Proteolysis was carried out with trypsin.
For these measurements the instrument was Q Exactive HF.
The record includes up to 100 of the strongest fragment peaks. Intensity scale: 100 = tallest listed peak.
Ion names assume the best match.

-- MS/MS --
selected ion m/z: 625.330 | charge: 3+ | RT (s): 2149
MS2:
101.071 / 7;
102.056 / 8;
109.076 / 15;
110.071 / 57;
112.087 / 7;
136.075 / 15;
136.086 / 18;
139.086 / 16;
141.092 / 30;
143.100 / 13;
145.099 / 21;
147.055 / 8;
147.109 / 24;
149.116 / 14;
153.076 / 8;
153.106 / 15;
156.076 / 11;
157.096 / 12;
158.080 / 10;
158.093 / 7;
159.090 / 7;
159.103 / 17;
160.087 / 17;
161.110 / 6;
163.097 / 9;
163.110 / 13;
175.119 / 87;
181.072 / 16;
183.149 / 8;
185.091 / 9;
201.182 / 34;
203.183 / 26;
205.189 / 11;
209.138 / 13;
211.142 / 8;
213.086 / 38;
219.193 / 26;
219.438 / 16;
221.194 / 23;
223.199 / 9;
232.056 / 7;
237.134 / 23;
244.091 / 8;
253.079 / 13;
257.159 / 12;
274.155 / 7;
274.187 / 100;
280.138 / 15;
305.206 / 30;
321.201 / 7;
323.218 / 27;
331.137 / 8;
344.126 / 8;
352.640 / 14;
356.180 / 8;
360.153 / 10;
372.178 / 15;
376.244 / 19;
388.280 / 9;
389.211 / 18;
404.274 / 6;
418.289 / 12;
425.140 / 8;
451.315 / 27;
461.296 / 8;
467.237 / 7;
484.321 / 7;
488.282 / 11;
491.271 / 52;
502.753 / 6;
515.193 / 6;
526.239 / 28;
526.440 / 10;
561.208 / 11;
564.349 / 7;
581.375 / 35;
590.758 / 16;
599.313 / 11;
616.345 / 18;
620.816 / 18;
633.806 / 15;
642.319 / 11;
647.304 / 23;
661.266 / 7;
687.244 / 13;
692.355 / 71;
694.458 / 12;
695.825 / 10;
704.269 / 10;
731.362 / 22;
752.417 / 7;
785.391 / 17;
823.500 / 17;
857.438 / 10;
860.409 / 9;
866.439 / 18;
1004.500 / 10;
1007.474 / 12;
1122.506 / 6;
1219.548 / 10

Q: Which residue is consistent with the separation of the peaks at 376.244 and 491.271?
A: Subtraction gives 115.027, which matches the residue mass of aspartate (D) (115.027).

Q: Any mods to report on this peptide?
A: Yes: an iTRAQ 8-plex tag on the N-terminus and carbamidomethylation on C3.

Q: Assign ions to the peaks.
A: 274.187 -> y2, 175.119 -> y1, 692.355 -> y11++, 491.271 -> b2, 581.375 -> y5, 526.239 -> b6++, 647.304 -> b8++, 376.244 -> b1, 823.500 -> y7, 590.758 -> b7++, 257.159 -> y2-NH3, 694.458 -> y6, 561.208 -> int(DC[+57.0215]RE), 695.825 -> b9++, 102.056 -> E immonium, 484.321 -> y4, 158.093 -> y1-NH3, 112.087 -> R-NH3 immonium, 564.349 -> y5-NH3

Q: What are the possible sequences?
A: [+304.2054]-ADC[+57.0215]REDELPPLVR
Certainty: firm, 99%

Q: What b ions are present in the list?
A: b1, b2, b6, b7, b8 and b9.